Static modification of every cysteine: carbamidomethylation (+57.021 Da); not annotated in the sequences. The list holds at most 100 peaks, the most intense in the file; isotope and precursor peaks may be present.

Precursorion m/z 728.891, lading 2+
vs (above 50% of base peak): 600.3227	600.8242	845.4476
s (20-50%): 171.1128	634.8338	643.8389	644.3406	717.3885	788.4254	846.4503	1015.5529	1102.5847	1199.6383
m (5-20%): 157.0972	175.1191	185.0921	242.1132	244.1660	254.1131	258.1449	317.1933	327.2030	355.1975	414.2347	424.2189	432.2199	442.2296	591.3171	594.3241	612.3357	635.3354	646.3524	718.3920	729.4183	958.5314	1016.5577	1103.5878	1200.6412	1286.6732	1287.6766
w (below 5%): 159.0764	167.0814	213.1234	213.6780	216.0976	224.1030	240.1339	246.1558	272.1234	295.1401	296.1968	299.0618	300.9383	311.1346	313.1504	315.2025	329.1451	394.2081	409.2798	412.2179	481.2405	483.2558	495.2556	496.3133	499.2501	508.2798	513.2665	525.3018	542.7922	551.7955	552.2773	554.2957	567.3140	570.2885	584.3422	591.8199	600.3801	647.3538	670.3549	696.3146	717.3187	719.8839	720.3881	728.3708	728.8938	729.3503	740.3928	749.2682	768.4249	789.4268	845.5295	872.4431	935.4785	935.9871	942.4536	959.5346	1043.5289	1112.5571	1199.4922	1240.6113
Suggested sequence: VASPSGLGAAK(+86.04)DAAR
P(correct): 0.90
Modifications: hydroxyisobutyrylation on K11; Molecular formula: C61H105N19O22; Monoisotopic mass: 1455.7682 Da; Matched intensity: 90%; Bond coverage: 13 of 14; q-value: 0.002
Matched peaks:
mz,ion
157.0972,SP-CO internal
159.0764,AS internal
167.0814,SP-H2O internal
171.1128,b(2)
175.1191,y(1)
185.0921,SP internal
224.1030,PSG-H2O internal
240.1339,b(3)-H2O
242.1132,PSG internal
246.1558,y(2)
254.1131,SPS-H2O internal
258.1449,b(3)
272.1234,SPS internal
317.1933,y(3)
327.2030,a(4)
329.1451,SPSG internal
355.1975,b(4)
412.2179,PSGLG internal
414.2347,a(5)
424.2189,b(5)-H2O
432.2199,y(4)
442.2296,b(5)
481.2405,b(6)-H2O
483.2558,PSGLGA internal
499.2501,b(6)
508.2798,y(10)++
542.7922,y(11)-H2O++
551.7955,y(11)++
584.3422,a(7)
591.3171,y(12)-H2O++
591.8199,y(12)-H2O++ isotope
594.3241,b(7)-H2O
600.3227,y(12)++
600.8242,y(12)++ isotope
612.3357,b(7)
634.8338,y(13)-H2O++
635.3354,y(13)-H2O++ isotope
643.8389,y(13)++
644.3406,y(13)++ isotope
646.3524,y(5)
647.3538,y(5) isotope
670.3549,y(14)-H2O++
717.3885,y(6)
718.3920,y(6) isotope
719.8839,p-H2O++
720.3881,p-H2O++ isotope
728.8938,p++
740.3928,b(9)
788.4254,y(7)
789.4268,y(7) isotope
845.4476,y(8)
846.4503,y(8) isotope
958.5314,y(9)
959.5346,y(9) isotope
1015.5529,y(10)
1016.5577,y(10) isotope
1102.5847,y(11)
1103.5878,y(11) isotope
1199.6383,y(12)
1200.6412,y(12) isotope
1286.6732,y(13)
1287.6766,y(13) isotope

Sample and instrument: Sample details: organism: Botrytis cinerea; strain: B05.10; material: mycelium; genotype: wild type; medium: YEPD; extract: anti-lactyllysine enriched tryptic peptides. The digest was prepared with trypsin. The spectra come from Q Exactive HF, and fragmentation was by HCD.